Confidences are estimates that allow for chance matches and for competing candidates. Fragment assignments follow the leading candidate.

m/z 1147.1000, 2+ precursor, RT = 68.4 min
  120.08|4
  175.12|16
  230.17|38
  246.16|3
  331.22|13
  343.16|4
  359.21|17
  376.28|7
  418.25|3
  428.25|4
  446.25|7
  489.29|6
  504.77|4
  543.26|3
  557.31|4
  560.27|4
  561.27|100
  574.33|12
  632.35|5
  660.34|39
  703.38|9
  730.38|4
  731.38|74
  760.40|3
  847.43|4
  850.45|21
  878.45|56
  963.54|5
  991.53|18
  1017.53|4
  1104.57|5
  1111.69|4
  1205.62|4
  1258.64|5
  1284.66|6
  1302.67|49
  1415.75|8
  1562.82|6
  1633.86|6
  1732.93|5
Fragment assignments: 175.12 (y1), 246.16 (y2), 574.33 (y5), 760.40 (y7), 847.43 (y8), 1017.53 (y10), 1104.57 (y11), 1205.62 (y12), 1302.67 (y13), 1415.75 (y14), 1562.82 (y15), 1633.86 (y16), 1732.93 (y17), 359.21 (b1), 446.25 (b2), 561.27 (b3), 660.34 (b4), 731.38 (b5), 878.45 (b6), 991.53 (b7), 557.31 (y5-NH3), 1284.66 (y13-H2O), 543.26 (b3-H2O), 331.22 (a1), 418.25 (a2), 632.35 (a4), 703.38 (a5), 850.45 (a6), 963.54 (a7), 343.16 (int(PTSG)), 120.08 (immonium F), 230.17 (tag ion)
Assignment: [+229.1629]-ESDVAFIPTSGLSGENLTAR (confident)
Modified residues: a TMT 6/10/11-plex tag on the N-terminus; Calculated mass: 2292.1800 Da; Precursor mass error: +2.4 ppm; Intensity explained: 94%; Bond coverage: 15 of 19; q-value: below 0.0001

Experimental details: The sample comes from Mus musculus. Recorded for this sample: material: skeletal muscle. The peptides come from proteins digested with trypsin. Which instrument? Q Exactive HF.